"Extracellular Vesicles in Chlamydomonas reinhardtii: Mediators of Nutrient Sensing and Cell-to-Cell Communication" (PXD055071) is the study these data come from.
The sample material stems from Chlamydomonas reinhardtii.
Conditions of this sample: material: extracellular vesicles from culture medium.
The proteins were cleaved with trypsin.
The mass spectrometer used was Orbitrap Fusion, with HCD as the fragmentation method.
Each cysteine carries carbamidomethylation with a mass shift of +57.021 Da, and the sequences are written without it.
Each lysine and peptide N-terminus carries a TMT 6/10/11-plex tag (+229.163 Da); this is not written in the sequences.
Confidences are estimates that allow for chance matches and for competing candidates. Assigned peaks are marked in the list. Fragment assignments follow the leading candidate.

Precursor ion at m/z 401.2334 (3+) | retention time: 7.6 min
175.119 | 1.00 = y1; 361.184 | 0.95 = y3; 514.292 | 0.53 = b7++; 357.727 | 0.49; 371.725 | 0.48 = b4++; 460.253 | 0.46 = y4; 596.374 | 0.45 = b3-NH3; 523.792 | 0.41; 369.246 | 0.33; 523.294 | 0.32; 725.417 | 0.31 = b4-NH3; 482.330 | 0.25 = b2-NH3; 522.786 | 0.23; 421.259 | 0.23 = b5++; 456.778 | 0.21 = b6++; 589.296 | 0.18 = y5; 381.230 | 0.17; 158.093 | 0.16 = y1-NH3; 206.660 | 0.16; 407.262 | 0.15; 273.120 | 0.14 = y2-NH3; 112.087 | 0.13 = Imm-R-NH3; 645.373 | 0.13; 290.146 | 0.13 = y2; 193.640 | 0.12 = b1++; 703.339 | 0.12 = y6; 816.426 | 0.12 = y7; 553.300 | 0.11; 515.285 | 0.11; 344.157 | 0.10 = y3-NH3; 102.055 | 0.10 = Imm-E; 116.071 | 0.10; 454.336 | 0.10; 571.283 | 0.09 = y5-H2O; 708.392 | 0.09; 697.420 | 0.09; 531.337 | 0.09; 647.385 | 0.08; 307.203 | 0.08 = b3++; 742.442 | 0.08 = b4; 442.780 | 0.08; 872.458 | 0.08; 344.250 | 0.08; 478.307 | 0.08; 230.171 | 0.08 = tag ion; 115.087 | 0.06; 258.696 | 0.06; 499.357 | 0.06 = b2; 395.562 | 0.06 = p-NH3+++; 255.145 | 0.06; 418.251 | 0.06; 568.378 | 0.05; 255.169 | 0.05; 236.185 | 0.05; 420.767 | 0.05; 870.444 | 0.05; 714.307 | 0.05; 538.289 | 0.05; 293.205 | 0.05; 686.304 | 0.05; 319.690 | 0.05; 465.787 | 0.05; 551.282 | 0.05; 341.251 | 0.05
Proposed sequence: RLNEVADR (confident, 99%)
Molecular formula: C47[13C]4H89N16[15N]O16 | Calculated mass: 1200.6778 Da | Matched intensity: 60% | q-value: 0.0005 | Order taken from the database: none